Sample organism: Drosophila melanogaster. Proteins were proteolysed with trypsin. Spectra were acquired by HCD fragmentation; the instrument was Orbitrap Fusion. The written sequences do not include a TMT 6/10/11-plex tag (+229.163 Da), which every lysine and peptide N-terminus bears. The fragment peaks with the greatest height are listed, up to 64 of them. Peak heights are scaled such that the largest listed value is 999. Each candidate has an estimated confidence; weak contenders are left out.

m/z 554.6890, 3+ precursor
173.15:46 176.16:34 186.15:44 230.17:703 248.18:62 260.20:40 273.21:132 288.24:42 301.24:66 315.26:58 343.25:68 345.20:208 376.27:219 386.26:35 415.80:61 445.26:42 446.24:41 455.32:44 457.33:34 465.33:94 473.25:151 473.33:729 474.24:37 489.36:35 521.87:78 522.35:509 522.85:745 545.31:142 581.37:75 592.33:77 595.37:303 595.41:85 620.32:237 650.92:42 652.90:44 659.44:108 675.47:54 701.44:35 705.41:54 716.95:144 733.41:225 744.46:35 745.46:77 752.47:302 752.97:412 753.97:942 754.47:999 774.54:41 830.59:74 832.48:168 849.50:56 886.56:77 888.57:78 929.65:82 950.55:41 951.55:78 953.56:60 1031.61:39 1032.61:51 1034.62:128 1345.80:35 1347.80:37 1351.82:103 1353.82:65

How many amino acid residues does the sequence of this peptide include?
It contains 8 residues.

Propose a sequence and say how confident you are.
DQFIVKPK
Posterior probability: 99%

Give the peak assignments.
ion	m/z
y1	376.27
y2	473.33
y3	830.59
y3^2	415.80
y4	929.65
y4^2	465.33
y5^2	521.87
y6^2	595.41
y7^2	659.44
b1	345.20
b2	473.25
b3	620.32
b4	733.41
b5	832.48
b6^2	595.37
y2-H2O	455.32
y7-NH3^2	650.92
a2	445.26
a3	592.33
a4	705.41
cleaved tag	230.17

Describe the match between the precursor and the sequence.
Compared with the calculated m/z (554.6901), the error amounts to -2.0 ppm.

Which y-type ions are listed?
y1, y2, y3, y4, y5, y6 and y7.

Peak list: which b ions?
b1, b2, b3, b4, b5 and b6.

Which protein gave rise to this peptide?
Ubiquinol-cytochrome c reductase complex assembly factor 1 (Uqcc1, Q9VRZ7), residues 241 to 248.